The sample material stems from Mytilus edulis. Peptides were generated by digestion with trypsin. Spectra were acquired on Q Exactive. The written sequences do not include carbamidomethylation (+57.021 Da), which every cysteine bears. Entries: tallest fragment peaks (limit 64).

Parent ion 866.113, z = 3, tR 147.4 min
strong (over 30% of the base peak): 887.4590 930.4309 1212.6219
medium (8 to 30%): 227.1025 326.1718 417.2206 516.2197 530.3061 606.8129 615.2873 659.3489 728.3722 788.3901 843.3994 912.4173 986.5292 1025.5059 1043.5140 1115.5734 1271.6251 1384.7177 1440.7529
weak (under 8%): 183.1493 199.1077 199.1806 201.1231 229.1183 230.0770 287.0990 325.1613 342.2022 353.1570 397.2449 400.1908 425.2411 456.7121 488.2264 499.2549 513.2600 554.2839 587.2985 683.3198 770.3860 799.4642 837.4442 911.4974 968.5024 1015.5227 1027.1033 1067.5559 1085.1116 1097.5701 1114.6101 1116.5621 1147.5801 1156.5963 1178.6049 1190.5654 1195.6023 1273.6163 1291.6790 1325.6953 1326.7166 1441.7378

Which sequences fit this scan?
SGAHYVIDSIIDLPEVVEEINQR [0.99]

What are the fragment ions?
y10 (1212.6219) | b9 (930.4309) | y7 (887.4590) | b9-H2O (912.4173) | y6 (788.3901) | b10-H2O (1025.5059) | b12 (1271.6251) | b6 (615.2873) | y8 (986.5292) | int(PE) (227.1025) | y5 (659.3489) | y9 (1115.5734) | b7 (728.3722) | b5 (516.2197) | int(DLP) (326.1718) | b10 (1043.5140) | y3 (417.2206) | b8 (843.3994) | y4 (530.3061) | b13 (1384.7177) | y10²⁺ (606.8129) | int(PE-CO) (199.1077) | b4 (353.1570) | y10-NH3 (1195.6023) | int(ID) (229.1183) | y3-NH3 (400.1908) | b11 (1156.5963) | a5 (488.2264) | int(IID) (342.2022) | int(SI) (201.1231) | int(PEVV) (425.2411) | y11 (1325.6953) | b9-H2O²⁺ (456.7121) | a10 (1015.5227) | b10-H2O²⁺ (513.2600) | y6-H2O (770.3860) | a4 (325.1613) | b21²⁺ (1147.5801) | int(PEVVEE) (683.3198) | int(PEVVE) (554.2839)

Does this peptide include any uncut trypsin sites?
Zero missed sites.

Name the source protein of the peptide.
Phosphonoacetaldehyde hydrolase (MEDL_19683, A0A8S3R7M8), residues 252 to 274.

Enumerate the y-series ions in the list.
y3, y4, y5, y6, y7, y8, y9, y10 and y11.